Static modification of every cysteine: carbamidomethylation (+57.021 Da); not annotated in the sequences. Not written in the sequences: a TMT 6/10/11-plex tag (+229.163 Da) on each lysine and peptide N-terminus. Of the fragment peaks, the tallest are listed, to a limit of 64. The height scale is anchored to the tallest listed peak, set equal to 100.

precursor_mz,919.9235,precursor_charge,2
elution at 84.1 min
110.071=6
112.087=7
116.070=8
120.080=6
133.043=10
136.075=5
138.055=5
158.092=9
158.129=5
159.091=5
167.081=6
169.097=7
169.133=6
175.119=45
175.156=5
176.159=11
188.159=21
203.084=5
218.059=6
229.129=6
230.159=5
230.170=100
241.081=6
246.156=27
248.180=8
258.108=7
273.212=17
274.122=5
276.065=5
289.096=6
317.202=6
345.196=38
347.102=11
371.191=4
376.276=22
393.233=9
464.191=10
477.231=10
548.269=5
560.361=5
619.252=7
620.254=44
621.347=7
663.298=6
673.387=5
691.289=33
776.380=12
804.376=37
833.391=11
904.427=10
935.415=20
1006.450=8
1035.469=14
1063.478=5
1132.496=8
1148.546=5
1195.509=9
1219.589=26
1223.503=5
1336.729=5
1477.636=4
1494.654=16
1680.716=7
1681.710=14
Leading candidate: DCDALMAGCIQEAR
Posterior probability: 0.99
Competing matches: none
Share of listed intensity explained: 70%
Backbone bonds with an ion: 10 of 13
Stretches of unproven order: C2-D3, I10-E12
Explained peaks:
- 112.09: immonium R-NH3
- 133.04: immonium C(cam)
- 158.09: y1-NH3
- 175.12: y1
- 203.08: internal MA
- 218.06: internal GC
- 229.13: y2-NH3
- 230.17: cleaved tag
- 246.16: y2
- 258.11: internal QE
- 274.12: internal CI
- 276.07: internal CD
- 289.10: internal AGC
- 317.20: a1
- 345.20: b1
- 347.10: internal CDA
- 371.19: internal IQE
- 477.23: a2
- 620.25: b3
- 663.30: a4
- 691.29: b4
- 776.38: a5
- 804.38: b5
- 833.39: y7
- 904.43: y8
- 935.42: b6
- 1006.45: b7
- 1035.47: y9
- 1063.48: b8
- 1148.55: y10
- 1195.51: a9
- 1219.59: y11
- 1223.50: b9
- 1494.65: y13

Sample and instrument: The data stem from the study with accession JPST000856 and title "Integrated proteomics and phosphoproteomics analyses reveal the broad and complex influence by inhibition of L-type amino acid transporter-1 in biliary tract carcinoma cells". This sample is of Homo sapiens origin. Peptides were generated by digestion with trypsin. Instrument used: Q Exactive.